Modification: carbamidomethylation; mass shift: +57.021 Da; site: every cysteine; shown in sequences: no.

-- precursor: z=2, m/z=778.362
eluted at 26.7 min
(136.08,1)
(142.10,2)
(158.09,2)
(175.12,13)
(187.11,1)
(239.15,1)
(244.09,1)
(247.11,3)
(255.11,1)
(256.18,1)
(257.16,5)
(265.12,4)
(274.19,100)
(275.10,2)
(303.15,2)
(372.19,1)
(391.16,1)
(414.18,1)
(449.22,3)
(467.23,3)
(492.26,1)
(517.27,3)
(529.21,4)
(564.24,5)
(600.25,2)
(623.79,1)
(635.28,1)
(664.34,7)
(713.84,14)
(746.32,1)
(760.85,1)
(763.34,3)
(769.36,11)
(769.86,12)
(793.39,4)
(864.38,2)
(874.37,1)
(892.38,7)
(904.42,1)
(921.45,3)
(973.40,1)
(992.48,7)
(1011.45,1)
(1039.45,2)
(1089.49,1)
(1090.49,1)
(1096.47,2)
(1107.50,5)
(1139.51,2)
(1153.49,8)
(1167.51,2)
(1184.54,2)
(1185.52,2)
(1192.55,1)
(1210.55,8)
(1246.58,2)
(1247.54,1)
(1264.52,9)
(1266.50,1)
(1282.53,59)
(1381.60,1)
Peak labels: 175.12 [y1 +R], 274.19 [y2 +V], 517.27 [y5 +GAD], 664.34 [y6 +F], 793.39 [y7 +E], 921.45 [y8 +Q], 992.48 [y9 +A], 1107.50 [y10 +D], 713.84 [y12(2+) +YR], 449.22 [b3 +EYR], 564.24 [b4 +D], 635.28 [b5 +A], 763.34 [b6 +Q], 892.38 [b7 +E], 1039.45 [b8 +F], 1096.47 [b9 +G], 1167.51 [b10 +A], 1282.53 [b11 +D], 1381.60 [b12 +V], 158.09 [y1-NH3], 256.18 [y2-H2O], 257.16 [y2-NH3], 372.19 [y3-NH3], 904.42 [y8-NH3], 1089.49 [y10-H2O], 1090.49 [y10-NH3], 1246.58 [y11-NH3], 623.79 [y11-NH3(2+)], 275.10 [b2-H2O], 746.32 [b6-NH3], 874.37 [b7-H2O], 1264.52 [b11-H2O], 265.12 [a2], 864.38 [a7], 1011.45 [a8], 769.36 [prec-H2O(2+)], 769.86 [prec-NH3(2+)], 244.09 [internal-GAD], 391.16 [internal-FGAD], 136.08 [Imm-Y]
First choice: EYRDAQEFGADVR, near certain, 99%
Mods: none
Formula: C66H98N20O24
Protein: Bromodomain-containing protein 4 (BRD4, O60885)
Organism: Homo sapiens
Precursor neutral mass: 1554.709 Da

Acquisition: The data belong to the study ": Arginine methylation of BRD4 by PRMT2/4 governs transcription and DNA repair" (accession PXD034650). Taxonomy: Homo sapiens. The study asks how PRMT2/4-mediated arginine methylation regulates BRD4 in transcription and DNA repair. Myc-BRD4 expressed in HEK293T cells was immunoprecipitated, gel-separated and digested to map arginine methylation sites by LC-MS/MS. Sample details: strain: HEK293T; material: Myc-BRD4 immunoprecipitate gel band; genotype: overexpression of Myc-BRD4. Proteolytic enzyme: trypsin. Precursors were fragmented using HCD; instrument: Orbitrap Fusion Lumos.